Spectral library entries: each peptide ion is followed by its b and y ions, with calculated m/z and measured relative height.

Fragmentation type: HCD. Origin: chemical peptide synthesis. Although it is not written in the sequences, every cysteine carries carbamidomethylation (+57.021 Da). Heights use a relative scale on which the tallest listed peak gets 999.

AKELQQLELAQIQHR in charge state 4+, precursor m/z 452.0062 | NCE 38
175.119; 679 "y1"
200.139; 320 "b2"
277.164; 50 "y4++"
285.666; 80 "b5++"
312.178; 549 "y2"
329.182; 360 "b3"
332.186; 190 "y8+++"
341.193; 90 "y5++"
376.712; 260 "y6++"
433.254; 100 "y7++"
440.236; 849 "y3"
442.266; 190 "b4"
497.775; 20 "y8++"
553.320; 999 "y4"
554.317; 290 "y9++"
570.325; 130 "b5"
681.379; 729 "y5"
682.376; 240 "y11++"
683.390; 50 "b12++"
698.383; 110 "b6"
752.416; 899 "y6"
865.500; 260 "y7"
994.543; 120 "y8"

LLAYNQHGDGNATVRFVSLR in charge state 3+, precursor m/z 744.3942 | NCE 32
175.119; 260 "y1"
227.175; 390 "b2"
298.213; 220 "b3"
524.817; 40 "y9++"
610.349; 659 "y11++"
667.862; 70 "y12++"
678.321; 50 "b13++"
696.373; 999 "y13++"
703.377; 30 "b6"
764.903; 939 "y14++"
828.932; 330 "y15++"
885.953; 529 "y16++"
897.458; 60 "b8"
967.485; 350 "y17++"
972.490; 60 "b18++"
1003.004; 579 "y18++"
1219.691; 80 "y11"

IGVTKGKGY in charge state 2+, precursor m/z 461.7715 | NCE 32
171.113; 300 "b2"
182.081; 130 "y1"
239.103; 120 "y2"
270.181; 50 "b3"
327.184; 200 "y6++"
367.198; 100 "y3"
371.229; 70 "b4"
376.719; 180 "y7++"
405.229; 779 "y8++"
424.219; 370 "y4"
552.314; 360 "y5"
556.345; 20 "b6"
653.362; 819 "y6"
684.440; 50 "b7"
741.462; 30 "b8"
752.430; 210 "y7"
809.452; 999 "y8"

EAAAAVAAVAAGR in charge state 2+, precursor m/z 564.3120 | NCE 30
175.119; 20 "y1"
201.087; 140 "b2"
232.140; 30 "y2"
272.124; 220 "b3"
303.178; 70 "y3"
343.161; 140 "b4"
374.215; 160 "y4"
414.198; 170 "b5"
473.283; 180 "y5"
513.267; 80 "b6"
544.320; 390 "y6"
584.304; 40 "b7"
615.357; 999 "y7"
655.341; 30 "b8"
714.426; 639 "y8"
785.463; 509 "y9"
856.500; 260 "y10"
927.537; 160 "y11"

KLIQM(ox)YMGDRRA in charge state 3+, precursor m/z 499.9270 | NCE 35
201.632; 472 "y3++"
242.186; 194 "b2"
246.156; 83 "y2"
355.270; 83 "b3"
402.257; 500 "y3"
434.708; 111 "y7++"
508.226; 111 "y8++"
572.255; 333 "y9++"
628.797; 999 "y10++"
630.364; 28 "b5"
685.339; 749 "y11++"

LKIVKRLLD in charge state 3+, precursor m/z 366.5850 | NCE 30
134.045; 220 "y1"
242.186; 150 "b2"
247.129; 50 "y2"
322.708; 30 "y5++"
355.270; 40 "b3"
369.771; 100 "b6++"
372.242; 180 "y6++"
426.313; 230 "b7++"
428.784; 380 "y7++"
482.855; 30 "b8++"
492.832; 929 "y8++"
516.314; 170 "y4"
582.434; 60 "b5"
644.409; 679 "y5"
738.535; 40 "b6"
743.477; 999 "y6"
856.561; 240 "y7"

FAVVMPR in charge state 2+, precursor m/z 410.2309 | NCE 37
175.119; 320 "y1"
219.113; 609 "b2"
272.172; 430 "y2"
318.181; 40 "b3"
403.212; 460 "y3"
502.281; 999 "y4"
601.349; 909 "y5"
672.386; 529 "y6"

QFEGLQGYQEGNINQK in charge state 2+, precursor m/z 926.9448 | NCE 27
147.113; 90 "y1"
275.171; 120 "y2"
276.134; 220 "b2"
389.214; 460 "y3"
405.177; 200 "b3"
462.198; 90 "b4"
502.298; 140 "y4"
575.282; 170 "b5"
616.341; 90 "y5"
639.807; 70 "y11++"
673.363; 420 "y6"
703.341; 80 "b6"
789.381; 40 "y14++"
802.405; 320 "y7"
862.916; 30 "y15++"
923.426; 40 "b8"
930.464; 300 "y8"
1051.484; 30 "b9"
1093.527; 240 "y9"
1150.549; 999 "y10"
1180.527; 10 "b10"
1278.607; 380 "y11"
1391.691; 50 "y12"
1448.713; 280 "y13"
1464.675; 10 "b13"
1577.755; 140 "y14"

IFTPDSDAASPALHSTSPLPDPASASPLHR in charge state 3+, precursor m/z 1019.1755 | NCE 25
175.119; 38 "y1"
261.160; 474 "b2"
362.207; 269 "b3"
468.257; 141 "y9++"
522.315; 26 "y4"
574.287; 333 "b5"
679.365; 64 "y13++"
767.416; 51 "y7"
849.902; 26 "b17++"
885.450; 51 "y17++"
935.506; 474 "y9"
954.971; 26 "b19++"
1026.037; 192 "y20++"
1069.553; 269 "y21++"
1105.072; 269 "y22++"
1140.590; 179 "y23++"
1147.585; 333 "y11"
1198.104; 115 "y24++"
1241.620; 166 "y25++"
1299.133; 90 "y26++"
1347.660; 999 "y27++"
1357.722; 115 "y13"
1398.183; 218 "y28++"
1444.754; 38 "y14"

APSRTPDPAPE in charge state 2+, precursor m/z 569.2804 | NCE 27
148.060; 10 "y1"
169.097; 10 "b2"
245.113; 999 "y2"
316.150; 10 "y3"
411.709; 50 "b8++"
413.203; 40 "y4"
447.227; 60 "b9++"
495.754; 30 "b10++"
513.278; 10 "b5"
533.762; 40 "y10++"
725.358; 180 "b7"
822.410; 40 "b8"
893.448; 909 "b9"
969.464; 20 "y9"

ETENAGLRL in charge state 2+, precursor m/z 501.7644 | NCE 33
132.102; 40 "y1"
231.098; 160 "b2"
288.203; 280 "y2"
360.140; 20 "b3"
401.287; 210 "y3"
458.309; 999 "y4"
529.346; 649 "y5"
643.389; 789 "y6"
772.431; 589 "y7"
873.479; 70 "y8"